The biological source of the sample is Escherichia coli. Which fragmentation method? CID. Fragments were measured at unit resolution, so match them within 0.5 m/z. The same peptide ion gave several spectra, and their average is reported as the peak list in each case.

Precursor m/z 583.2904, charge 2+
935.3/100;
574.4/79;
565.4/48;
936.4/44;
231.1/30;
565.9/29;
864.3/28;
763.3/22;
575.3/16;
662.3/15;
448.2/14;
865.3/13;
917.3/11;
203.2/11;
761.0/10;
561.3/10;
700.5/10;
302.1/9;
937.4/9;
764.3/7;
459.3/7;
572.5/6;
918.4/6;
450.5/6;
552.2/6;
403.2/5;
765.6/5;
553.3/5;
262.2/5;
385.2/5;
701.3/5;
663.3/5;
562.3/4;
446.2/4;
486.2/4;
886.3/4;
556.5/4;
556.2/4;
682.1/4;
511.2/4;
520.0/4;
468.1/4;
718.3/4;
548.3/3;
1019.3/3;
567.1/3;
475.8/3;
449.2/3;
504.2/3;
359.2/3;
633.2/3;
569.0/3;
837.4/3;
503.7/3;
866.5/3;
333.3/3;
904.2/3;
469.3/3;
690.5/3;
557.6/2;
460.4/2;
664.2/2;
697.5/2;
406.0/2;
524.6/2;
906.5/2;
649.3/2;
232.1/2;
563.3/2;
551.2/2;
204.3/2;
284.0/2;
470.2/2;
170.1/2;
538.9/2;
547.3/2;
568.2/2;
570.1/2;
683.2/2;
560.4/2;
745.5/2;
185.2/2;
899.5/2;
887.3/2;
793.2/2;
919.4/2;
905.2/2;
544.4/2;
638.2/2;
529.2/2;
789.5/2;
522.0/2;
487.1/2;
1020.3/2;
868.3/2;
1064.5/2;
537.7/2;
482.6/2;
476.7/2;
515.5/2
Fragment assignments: 262.2 y2, 448.2 y3, 561.3 y4, 662.3 y5, 763.3 y6, 864.3 y7, 935.3 y8, 231.1 b2, 302.1 b3, 403.2 b4, 504.2 b5, 718.3 b7, 284.0 b3-H2O, 385.2 b4-H2O, 486.2 b5-H2O, 886.3 b8-H2O, 203.2 a2, 574.4 p-H2O++, 449.2 y3 isotope, 487.1 b5-H2O isotope, 562.3 y4 isotope, 663.3 y5 isotope, 764.3 y6 isotope, 865.3 y7 isotope, 887.3 b8-H2O isotope, 936.4 y8 isotope
Proposed peptides:
#1 TEATTTLWDK (very high, 99%)
Modifications: none | Theoretical neutral mass: 1164.5663 Da | Intensity explained: 57% | Bonds covered: 7 of 9 | Protein match: Formate acetyltransferase 1 (pflB, P09373) | Residues the ladder does not order: T1-E2, D9-K10